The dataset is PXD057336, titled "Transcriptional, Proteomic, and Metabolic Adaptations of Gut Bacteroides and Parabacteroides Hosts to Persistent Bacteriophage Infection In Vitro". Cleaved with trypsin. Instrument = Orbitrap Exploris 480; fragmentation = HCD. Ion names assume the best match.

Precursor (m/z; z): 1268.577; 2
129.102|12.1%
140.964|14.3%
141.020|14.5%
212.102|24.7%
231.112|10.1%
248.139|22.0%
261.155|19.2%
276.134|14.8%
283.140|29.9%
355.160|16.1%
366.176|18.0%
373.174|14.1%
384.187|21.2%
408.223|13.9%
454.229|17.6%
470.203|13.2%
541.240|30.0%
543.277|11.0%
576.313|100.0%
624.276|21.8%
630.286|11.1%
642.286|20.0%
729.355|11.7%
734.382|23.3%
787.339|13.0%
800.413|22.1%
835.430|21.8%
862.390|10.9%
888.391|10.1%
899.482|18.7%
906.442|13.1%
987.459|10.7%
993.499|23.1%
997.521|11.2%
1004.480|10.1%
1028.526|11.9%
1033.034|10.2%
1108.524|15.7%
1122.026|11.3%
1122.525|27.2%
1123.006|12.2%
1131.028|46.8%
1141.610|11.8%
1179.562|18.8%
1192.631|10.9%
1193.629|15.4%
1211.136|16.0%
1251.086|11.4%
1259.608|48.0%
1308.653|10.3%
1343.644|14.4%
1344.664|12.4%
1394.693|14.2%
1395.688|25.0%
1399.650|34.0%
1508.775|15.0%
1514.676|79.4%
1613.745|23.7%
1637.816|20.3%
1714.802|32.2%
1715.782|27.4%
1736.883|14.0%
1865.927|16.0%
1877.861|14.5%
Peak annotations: 261.16 (y(2)); 408.22 (y(3)); 576.31 (y(5)); 734.38 (y(7)); 835.43 (y(8)); 993.50 (y(10)); 1108.52 (y(11)); 1179.56 (y(12)); 1399.65 (y(14)); 1514.68 (y(15)); 1613.75 (y(16)); 1714.80 (y(17)); 1877.86 (y(18)); 1131.03 (y(22)^2+); 276.13 (b(2)); 129.10 (y(1)-18); 1122.03 (y(22)-18^2+); 470.20 (b(4)-17); 541.24 (b(5)-17); 642.29 (b(6)-17); 1004.48 (b(9)-18); 248.14 (a(2)); 212.10 (internal PN); 283.14 (internal PNA); 373.17 (internal TVN(deam)G); 384.19 (internal PNAT); 1122.53 (y(22)-18^2+ iso1)
Candidate: QFPNATYTVN(deam)GYADSATGTPAFNK, probability 0.99
Modifications: deamidation on N10; Calculated monoisotopic mass: 2535.1554 Da; Explained intensity: 56%; Cleavages seen: 14 of 23; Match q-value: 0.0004; Observed mass: 2535.139 Da; Residues the ladder does not order: Q1-F2, P3-T6, G11-Y12, S15-A16, G18-T19, P20-A21, N23-K24